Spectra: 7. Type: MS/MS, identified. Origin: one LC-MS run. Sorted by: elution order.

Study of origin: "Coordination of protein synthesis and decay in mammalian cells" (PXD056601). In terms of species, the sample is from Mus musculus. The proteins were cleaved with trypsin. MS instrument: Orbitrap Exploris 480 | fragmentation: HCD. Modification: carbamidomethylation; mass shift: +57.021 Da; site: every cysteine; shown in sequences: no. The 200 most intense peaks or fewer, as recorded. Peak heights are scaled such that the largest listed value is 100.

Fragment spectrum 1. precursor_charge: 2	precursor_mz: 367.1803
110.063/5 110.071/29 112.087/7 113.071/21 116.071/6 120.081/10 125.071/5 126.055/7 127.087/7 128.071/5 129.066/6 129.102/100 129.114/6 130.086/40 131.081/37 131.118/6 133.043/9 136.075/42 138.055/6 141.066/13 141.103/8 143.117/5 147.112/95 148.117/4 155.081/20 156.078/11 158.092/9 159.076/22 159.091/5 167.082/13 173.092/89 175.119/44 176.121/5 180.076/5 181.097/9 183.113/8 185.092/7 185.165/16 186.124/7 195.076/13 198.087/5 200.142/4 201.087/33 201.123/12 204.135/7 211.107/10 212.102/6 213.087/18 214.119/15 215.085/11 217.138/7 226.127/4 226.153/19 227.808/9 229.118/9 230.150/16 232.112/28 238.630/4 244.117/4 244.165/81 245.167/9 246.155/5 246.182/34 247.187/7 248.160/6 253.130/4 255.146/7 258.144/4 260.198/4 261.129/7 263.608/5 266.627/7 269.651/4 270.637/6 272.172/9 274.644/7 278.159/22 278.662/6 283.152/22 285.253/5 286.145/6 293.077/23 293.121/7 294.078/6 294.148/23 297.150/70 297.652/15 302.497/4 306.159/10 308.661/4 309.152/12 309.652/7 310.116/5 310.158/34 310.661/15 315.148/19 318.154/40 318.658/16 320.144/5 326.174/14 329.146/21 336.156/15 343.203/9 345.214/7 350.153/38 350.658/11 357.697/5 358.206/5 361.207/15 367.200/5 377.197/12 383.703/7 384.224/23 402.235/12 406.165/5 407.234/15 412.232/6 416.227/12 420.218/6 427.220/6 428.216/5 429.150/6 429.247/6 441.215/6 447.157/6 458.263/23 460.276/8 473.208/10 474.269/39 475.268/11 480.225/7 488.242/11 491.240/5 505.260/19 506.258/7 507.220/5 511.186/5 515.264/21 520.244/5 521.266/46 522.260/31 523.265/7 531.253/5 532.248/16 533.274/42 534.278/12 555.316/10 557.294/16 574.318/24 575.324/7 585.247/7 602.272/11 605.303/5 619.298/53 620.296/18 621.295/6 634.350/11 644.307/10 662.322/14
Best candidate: AEMGTPK
Assignment confidence: 0.99
Precursor mass error: -2.1 ppm; Observed mass: 732.346 Da; Order not shown by the fragments: none
Fragment assignments:
| m/z | ion |
|---|---|
| 129.10 | y1-H2O |
| 130.09 | y1-NH3 |
| 147.11 | y1 |
| 148.12 | y1 M+1 |
| 173.09 | a2 |
| 201.09 | b2 |
| 226.15 | y2-H2O |
| 244.17 | y2 |
| 245.17 | y2 M+1 |
| 345.21 | y3 |
| 384.22 | y4-H2O |
| 402.24 | y4 |
| 515.26 | y5-H2O |
| 533.27 | y5 |
| 534.28 | y5 M+1 |
| 644.31 | y6-H2O |
| 662.32 | y6 |

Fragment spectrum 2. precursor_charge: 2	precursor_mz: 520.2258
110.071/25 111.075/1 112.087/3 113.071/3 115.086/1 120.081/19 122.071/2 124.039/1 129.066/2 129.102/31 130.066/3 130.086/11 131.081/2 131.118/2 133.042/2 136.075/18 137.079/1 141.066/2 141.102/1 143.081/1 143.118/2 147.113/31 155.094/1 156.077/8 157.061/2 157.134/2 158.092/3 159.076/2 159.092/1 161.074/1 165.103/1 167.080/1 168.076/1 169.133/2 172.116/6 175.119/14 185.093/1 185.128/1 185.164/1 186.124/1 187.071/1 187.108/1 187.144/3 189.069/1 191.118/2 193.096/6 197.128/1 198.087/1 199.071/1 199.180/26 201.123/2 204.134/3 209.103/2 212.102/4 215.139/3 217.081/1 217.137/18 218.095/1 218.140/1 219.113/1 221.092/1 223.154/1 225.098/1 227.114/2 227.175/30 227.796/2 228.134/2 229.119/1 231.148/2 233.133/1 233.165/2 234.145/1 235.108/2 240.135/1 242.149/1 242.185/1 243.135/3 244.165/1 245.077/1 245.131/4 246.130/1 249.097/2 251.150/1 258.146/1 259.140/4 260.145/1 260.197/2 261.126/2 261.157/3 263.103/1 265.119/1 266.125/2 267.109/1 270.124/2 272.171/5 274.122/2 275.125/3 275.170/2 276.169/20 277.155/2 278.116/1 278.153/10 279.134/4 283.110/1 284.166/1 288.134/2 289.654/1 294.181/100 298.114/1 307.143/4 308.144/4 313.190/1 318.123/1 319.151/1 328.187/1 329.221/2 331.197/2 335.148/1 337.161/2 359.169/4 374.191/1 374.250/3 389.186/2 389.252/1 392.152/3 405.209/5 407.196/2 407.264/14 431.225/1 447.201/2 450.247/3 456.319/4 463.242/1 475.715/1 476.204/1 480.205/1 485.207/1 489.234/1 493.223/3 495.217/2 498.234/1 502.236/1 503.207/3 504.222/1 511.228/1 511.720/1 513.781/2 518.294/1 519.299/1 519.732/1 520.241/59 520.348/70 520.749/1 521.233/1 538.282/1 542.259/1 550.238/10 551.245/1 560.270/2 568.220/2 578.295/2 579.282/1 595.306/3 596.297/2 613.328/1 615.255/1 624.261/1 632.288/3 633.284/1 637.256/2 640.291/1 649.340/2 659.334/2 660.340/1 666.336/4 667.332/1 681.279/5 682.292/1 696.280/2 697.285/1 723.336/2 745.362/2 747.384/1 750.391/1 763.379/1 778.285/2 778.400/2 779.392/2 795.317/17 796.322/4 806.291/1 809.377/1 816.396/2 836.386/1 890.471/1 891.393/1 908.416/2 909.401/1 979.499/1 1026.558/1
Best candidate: MINMGSACR
Assignment confidence: 0.90
Precursor mass error: -3.7 ppm; Observed mass: 1038.437 Da; Order not shown by the fragments: S6-A7
Fragment assignments:
| m/z | ion |
|---|---|
| 112.09 | Imm-R-NH3 |
| 133.04 | Imm-C(cam) |
| 158.09 | y1-NH3 |
| 175.12 | y1 |
| 217.14 | a2 |
| 218.14 | a2 M+1 |
| 245.13 | b2 |
| 267.11 | y5-NH3(2+) |
| 318.12 | y2-NH3 |
| 335.15 | y2 |
| 359.17 | b3 |
| 493.22 | y4 |
| 511.23 | precursor-H2O(2+) |
| 511.72 | precursor-NH3(2+) |
| 550.24 | y5 |
| 551.25 | y5 M+1 |
| 681.28 | y6 |
| 778.29 | y7-NH3 |
| 795.32 | y7 |
| 796.32 | y7 M+1 |
| 891.39 | y8-NH3 |
| 908.42 | y8 |
Probable co-eluting peptide: HQALQAEIAGHEPR/3 at m/z 519.60, with b2 266.13, y2 272.17, b3 337.16, b4 450.25, b6 649.34, y9 979.50

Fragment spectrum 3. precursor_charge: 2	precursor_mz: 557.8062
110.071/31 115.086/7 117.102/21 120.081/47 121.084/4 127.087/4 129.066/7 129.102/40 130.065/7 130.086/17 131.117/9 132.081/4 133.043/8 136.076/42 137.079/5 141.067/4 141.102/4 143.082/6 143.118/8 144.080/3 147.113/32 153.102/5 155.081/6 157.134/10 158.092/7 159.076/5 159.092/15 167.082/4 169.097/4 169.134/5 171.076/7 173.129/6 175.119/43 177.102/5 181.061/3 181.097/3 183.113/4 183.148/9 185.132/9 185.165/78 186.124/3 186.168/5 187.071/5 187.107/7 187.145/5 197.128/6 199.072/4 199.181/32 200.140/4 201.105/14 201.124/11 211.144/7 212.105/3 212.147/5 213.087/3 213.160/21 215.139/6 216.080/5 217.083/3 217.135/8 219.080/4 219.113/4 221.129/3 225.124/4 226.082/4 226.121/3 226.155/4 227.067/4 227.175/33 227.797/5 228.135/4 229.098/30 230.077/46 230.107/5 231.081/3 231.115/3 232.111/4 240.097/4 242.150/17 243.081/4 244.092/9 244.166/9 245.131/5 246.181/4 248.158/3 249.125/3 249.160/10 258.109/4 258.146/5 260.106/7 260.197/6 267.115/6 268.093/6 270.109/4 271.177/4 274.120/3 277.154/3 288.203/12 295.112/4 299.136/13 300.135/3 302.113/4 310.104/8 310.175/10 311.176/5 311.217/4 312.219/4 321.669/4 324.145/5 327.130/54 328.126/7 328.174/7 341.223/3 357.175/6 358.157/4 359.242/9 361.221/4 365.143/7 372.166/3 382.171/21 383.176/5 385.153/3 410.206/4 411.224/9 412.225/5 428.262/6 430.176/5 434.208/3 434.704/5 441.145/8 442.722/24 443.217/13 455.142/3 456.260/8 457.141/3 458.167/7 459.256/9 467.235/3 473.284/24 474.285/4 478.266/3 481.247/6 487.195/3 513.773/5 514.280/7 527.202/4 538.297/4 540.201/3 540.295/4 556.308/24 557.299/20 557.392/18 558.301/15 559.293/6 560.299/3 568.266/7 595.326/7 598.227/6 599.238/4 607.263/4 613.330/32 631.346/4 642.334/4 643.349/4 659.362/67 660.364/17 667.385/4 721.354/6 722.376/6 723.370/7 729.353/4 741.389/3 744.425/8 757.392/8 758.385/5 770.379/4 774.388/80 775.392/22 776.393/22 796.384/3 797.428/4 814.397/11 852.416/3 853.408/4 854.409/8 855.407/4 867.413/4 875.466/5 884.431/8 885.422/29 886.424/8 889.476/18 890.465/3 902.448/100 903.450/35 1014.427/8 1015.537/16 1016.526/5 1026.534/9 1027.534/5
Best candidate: VLQDWNALR
Assignment confidence: 0.99
Precursor mass error: +4.3 ppm; Observed mass: 1113.598 Da; Order not shown by the fragments: none
Fragment assignments:
| m/z | ion |
|---|---|
| 158.09 | y1-NH3 |
| 159.09 | Imm-W |
| 175.12 | y1 |
| 185.17 | a2 |
| 186.17 | a2 M+1 |
| 213.16 | b2 |
| 271.18 | y2-NH3 |
| 288.20 | y2 |
| 321.67 | y5-NH3(2+) |
| 341.22 | b3 |
| 357.18 | int. LQD |
| 359.24 | y3 |
| 372.17 | int. WNA |
| 442.72 | y7-H2O(2+) |
| 443.22 | y7-NH3(2+) |
| 456.26 | y4-NH3 |
| 473.28 | y4 |
| 474.29 | y4 M+1 |
| 487.20 | int. DWNA |
| 659.36 | y5 |
| 660.36 | y5 M+1 |
| 774.39 | y6 |
| 775.39 | y6 M+1 |
| 776.39 | y6 M+2 |
| 884.43 | y7-H2O |
| 885.42 | y7-NH3 |
| 886.42 | y7-NH3 M+1 |
| 902.45 | y7 |
| 903.45 | y7 M+1 |
| 1015.54 | y8 |

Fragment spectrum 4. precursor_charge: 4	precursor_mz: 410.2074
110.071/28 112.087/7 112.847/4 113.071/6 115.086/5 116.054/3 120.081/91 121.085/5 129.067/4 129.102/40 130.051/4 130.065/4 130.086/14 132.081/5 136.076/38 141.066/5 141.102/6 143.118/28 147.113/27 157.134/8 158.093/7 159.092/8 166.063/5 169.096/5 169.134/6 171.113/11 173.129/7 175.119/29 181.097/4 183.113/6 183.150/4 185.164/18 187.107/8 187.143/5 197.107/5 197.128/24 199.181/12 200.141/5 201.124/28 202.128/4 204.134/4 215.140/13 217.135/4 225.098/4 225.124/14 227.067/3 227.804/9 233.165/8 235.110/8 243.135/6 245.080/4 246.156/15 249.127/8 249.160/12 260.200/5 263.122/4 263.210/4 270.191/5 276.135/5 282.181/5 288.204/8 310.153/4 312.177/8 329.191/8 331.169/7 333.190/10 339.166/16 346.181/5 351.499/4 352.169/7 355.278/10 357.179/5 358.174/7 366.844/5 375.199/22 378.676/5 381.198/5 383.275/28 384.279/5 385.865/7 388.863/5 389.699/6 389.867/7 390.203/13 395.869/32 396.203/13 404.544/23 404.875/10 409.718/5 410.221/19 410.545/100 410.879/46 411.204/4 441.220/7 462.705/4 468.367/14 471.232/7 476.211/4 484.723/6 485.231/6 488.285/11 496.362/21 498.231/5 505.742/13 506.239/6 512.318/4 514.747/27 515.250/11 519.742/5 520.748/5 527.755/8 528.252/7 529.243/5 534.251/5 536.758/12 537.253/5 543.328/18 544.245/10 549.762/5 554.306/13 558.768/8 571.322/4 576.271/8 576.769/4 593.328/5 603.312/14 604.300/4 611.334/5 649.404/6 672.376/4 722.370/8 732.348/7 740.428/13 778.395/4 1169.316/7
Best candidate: ELNLQDFSHLEHR
Assignment confidence: 0.99
Precursor mass error: +2.9 ppm; Observed mass: 1636.800 Da; Order not shown by the fragments: E1-L2, L4-Q5, D6-F7
Fragment assignments:
| m/z | ion |
|---|---|
| 110.07 | Imm-H |
| 112.09 | Imm-R-NH3 |
| 120.08 | Imm-F |
| 121.09 | Imm-F M+1 |
| 158.09 | y1-NH3 |
| 175.12 | y1 |
| 215.14 | a2 |
| 225.12 | b2-H2O |
| 243.14 | b2 |
| 312.18 | y2 |
| 339.17 | b3-H2O |
| 346.18 | y5(2+) |
| 357.18 | b3 |
| 389.70 | y6(2+) |
| 441.22 | y3 |
| 520.75 | y8(2+) |
| 534.25 | b9-NH3(2+) |
| 554.31 | y4 |
| 576.27 | y9-NH3(2+) |
| 576.77 | y9-NH3(2+) M+1 |
| 732.35 | b12(2+) |
| 778.40 | y6 |

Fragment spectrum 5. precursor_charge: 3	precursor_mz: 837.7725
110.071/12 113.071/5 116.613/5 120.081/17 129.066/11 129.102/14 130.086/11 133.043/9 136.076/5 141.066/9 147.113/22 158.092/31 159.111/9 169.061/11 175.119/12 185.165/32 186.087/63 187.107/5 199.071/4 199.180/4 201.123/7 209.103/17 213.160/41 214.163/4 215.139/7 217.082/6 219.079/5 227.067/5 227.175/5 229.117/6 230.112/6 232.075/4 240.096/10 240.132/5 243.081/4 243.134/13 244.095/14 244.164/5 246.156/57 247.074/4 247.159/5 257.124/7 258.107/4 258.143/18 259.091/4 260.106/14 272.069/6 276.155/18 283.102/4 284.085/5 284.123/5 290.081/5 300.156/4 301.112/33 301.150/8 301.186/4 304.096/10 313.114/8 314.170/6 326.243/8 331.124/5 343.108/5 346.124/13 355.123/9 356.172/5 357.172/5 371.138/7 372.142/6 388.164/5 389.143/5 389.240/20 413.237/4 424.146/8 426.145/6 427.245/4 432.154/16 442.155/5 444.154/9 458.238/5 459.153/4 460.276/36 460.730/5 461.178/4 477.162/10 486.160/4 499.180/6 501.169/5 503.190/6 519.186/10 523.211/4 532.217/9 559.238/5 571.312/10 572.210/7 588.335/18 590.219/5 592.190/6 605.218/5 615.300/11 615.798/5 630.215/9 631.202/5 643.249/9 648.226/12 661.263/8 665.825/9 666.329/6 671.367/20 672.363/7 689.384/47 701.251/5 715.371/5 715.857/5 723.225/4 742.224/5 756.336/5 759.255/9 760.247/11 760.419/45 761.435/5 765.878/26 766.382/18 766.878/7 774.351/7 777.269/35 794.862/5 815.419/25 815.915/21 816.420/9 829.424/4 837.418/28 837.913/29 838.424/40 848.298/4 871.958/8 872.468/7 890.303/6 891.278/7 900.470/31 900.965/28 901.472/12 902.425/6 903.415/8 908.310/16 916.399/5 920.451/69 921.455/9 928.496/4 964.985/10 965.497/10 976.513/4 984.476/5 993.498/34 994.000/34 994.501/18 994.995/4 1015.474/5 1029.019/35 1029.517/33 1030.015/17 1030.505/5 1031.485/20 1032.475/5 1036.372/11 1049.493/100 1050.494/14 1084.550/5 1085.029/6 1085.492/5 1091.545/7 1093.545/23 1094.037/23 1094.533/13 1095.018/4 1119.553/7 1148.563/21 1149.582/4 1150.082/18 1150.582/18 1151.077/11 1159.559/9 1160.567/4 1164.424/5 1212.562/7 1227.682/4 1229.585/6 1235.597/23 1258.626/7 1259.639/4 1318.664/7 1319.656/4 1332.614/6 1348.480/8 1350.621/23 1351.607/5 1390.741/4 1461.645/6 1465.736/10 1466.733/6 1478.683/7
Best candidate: VLLEAGEGLVTVTPTTGSDGRPDAR
Assignment confidence: 0.99
Precursor mass error: -0.8 ppm; Observed mass: 2510.296 Da; Order not shown by the fragments: V1-L2, T11-V12, P14-T15, T16-D19, G20-R21, P22-D23
Fragment assignments:
| m/z | ion |
|---|---|
| 158.09 | y1-NH3 |
| 175.12 | y1 |
| 185.17 | a2 |
| 213.16 | b2 |
| 214.16 | b2 M+1 |
| 240.10 | int. EAG-H2O |
| 244.10 | int. GEG |
| 246.16 | y2 |
| 247.16 | y2 M+1 |
| 258.11 | int. EAG |
| 284.12 | int. PDA |
| 300.16 | int. EGL |
| 314.17 | int. LEA |
| 326.24 | b3 |
| 458.24 | y4 |
| 559.24 | int. PTTGSD |
| 615.30 | y12(2+) |
| 615.80 | y12(2+) M+1 |
| 665.83 | y13(2+) |
| 666.33 | y13(2+) M+1 |
| 671.37 | y6 |
| 765.88 | y15(2+) |
| 766.38 | y15(2+) M+1 |
| 766.88 | y15(2+) M+2 |
| 815.42 | y16(2+) |
| 815.92 | y16(2+) M+1 |
| 816.42 | y16(2+) M+2 |
| 871.96 | y17(2+) |
| 872.47 | y17(2+) M+1 |
| 900.47 | y18(2+) |
| 900.97 | y18(2+) M+1 |
| 901.47 | y18(2+) M+2 |
| 964.99 | y19(2+) |
| 993.50 | y20(2+) |
| 994.00 | y20(2+) M+1 |
| 994.50 | y20(2+) M+2 |
| 995.00 | y20(2+) M+3 |
| 1029.02 | y21(2+) |
| 1029.52 | y21(2+) M+1 |
| 1030.02 | y21(2+) M+2 |
| 1031.49 | y10 |
| 1084.55 | y22-H2O(2+) |
| 1085.03 | y22-NH3(2+) |
| 1093.55 | y22(2+) |
| 1150.08 | y23(2+) |
| 1150.58 | y23(2+) M+1 |
| 1151.08 | y23(2+) M+2 |
| 1212.56 | y12-NH3 |
| 1229.59 | y12 |

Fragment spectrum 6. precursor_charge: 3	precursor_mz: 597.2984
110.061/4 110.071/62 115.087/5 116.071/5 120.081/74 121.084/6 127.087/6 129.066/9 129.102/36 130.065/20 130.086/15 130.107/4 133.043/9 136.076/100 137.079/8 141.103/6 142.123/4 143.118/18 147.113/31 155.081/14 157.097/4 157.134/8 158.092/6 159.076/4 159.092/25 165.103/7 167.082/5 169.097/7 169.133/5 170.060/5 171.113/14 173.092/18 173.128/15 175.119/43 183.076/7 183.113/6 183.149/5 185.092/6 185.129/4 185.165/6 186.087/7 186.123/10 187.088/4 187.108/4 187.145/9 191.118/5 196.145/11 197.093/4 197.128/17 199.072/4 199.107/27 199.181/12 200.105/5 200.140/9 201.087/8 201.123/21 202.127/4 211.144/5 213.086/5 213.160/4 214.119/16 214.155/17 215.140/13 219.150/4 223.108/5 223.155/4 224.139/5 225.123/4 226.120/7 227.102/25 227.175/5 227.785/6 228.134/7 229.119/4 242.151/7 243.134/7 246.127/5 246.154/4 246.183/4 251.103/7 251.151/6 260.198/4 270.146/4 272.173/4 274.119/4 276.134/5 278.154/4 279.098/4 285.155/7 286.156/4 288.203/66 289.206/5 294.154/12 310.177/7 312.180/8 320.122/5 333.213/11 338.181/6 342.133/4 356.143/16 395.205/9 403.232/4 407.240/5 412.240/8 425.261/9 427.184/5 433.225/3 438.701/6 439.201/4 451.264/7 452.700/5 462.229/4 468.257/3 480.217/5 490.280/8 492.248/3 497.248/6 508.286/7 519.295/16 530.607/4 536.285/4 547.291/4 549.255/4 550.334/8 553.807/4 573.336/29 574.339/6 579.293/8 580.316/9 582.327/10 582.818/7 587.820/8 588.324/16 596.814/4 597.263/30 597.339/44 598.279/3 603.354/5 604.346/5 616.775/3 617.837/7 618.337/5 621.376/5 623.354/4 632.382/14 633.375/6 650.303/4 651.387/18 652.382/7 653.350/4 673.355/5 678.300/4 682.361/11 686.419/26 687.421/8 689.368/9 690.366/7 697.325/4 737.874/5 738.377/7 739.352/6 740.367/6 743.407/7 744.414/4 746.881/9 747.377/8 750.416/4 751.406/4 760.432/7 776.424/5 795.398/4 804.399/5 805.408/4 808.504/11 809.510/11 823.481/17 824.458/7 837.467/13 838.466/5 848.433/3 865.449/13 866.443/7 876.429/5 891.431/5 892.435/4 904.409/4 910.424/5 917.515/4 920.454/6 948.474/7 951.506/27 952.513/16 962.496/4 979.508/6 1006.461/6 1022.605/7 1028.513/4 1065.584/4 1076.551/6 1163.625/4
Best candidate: EAPEEAGPWHLGIDLR
Assignment confidence: 0.99
Precursor mass error: -3.4 ppm; Observed mass: 1788.873 Da; Order not shown by the fragments: E1-A2, P8-W9, G12-I13
Fragment assignments:
| m/z | ion |
|---|---|
| 110.07 | Imm-H |
| 158.09 | y1-NH3 |
| 159.09 | Imm-W |
| 173.09 | a2 |
| 175.12 | y1 |
| 183.08 | b2-H2O |
| 201.09 | b2 |
| 226.12 | int. AGP |
| 270.15 | a3 |
| 288.20 | y2 |
| 289.21 | y2 M+1 |
| 356.14 | int. PEE |
| 403.23 | y3 |
| 412.24 | y7(2+) |
| 427.18 | b4 |
| 530.61 | y14(3+) |
| 553.81 | y9(2+) |
| 573.34 | y5 |
| 574.34 | y5 M+1 |
| 617.84 | y11(2+) |
| 618.34 | y11(2+) M+1 |
| 673.36 | y12-H2O(2+) |
| 682.36 | y12(2+) |
| 686.42 | y6 |
| 687.42 | y6 M+1 |
| 737.87 | y13-H2O(2+) |
| 738.38 | y13-H2O(2+) M+1 |
| 746.88 | y13(2+) |
| 747.38 | y13(2+) M+1 |
| 823.48 | y7 |
| 1163.63 | y10 |

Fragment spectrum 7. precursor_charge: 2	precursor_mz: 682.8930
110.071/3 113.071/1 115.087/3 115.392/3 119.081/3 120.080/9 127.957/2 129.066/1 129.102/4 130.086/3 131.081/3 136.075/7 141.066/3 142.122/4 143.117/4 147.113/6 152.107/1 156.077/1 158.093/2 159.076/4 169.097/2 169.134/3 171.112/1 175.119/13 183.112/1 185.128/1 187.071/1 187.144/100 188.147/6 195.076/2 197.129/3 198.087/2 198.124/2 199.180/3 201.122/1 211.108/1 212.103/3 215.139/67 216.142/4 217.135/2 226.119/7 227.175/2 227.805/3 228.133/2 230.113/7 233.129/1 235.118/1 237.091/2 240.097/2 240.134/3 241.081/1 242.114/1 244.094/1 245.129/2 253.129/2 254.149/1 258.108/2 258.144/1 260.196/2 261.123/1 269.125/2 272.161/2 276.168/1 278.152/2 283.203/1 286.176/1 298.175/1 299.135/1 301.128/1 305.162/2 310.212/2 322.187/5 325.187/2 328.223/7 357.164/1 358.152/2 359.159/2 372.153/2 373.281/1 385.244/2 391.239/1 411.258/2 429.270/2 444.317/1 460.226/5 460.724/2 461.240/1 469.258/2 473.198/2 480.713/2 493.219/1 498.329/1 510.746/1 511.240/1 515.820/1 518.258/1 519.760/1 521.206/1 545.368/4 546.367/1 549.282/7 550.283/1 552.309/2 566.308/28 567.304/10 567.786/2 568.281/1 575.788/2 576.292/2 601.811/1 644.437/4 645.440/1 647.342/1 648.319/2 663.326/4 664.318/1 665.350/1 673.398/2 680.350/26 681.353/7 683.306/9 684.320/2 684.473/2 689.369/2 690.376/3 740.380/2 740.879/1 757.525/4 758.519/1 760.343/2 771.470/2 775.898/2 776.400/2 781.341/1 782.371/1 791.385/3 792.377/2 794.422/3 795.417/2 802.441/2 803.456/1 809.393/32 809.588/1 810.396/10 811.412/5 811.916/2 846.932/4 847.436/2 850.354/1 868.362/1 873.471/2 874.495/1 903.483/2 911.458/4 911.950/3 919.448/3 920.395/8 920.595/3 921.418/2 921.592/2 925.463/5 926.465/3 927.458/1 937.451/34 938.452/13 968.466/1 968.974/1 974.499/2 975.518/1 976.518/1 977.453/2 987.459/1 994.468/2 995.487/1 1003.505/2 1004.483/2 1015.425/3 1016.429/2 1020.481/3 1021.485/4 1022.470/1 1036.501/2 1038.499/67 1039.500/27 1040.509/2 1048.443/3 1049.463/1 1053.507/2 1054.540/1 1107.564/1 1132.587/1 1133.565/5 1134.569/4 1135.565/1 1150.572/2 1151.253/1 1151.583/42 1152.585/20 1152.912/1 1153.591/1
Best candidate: GTGTQYLVTALIK
Assignment confidence: 0.90
Precursor mass error: +0.2 ppm; Observed mass: 1363.771 Da; Order not shown by the fragments: G1-T2, G3-Q5
Fragment assignments:
| m/z | ion |
|---|---|
| 129.10 | y1-H2O |
| 130.09 | y1-NH3 |
| 131.08 | a2 |
| 136.08 | Imm-Y |
| 141.07 | b2-H2O |
| 147.11 | y1 |
| 159.08 | b2 |
| 198.09 | b3-H2O |
| 260.20 | y2 |
| 299.14 | b4-H2O |
| 373.28 | y3 |
| 444.32 | y4 |
| 515.82 | y9-H2O(2+) |
| 545.37 | y5 |
| 546.37 | y5 M+1 |
| 644.44 | y6 |
| 645.44 | y6 M+1 |
| 757.53 | y7 |
| 920.60 | y8 |
| 921.59 | y8 M+1 |
| 974.50 | b10-H2O |
Probable co-eluting peptide: TLLTQENPFFR/2 at m/z 683.36, with y1 175.12, b2 215.14, y2 322.19, b3 328.22, b4 429.27, y3 469.26, y4 566.31, y5 680.35, y6 809.39, y7 937.45, y8 1038.50, y9 1151.58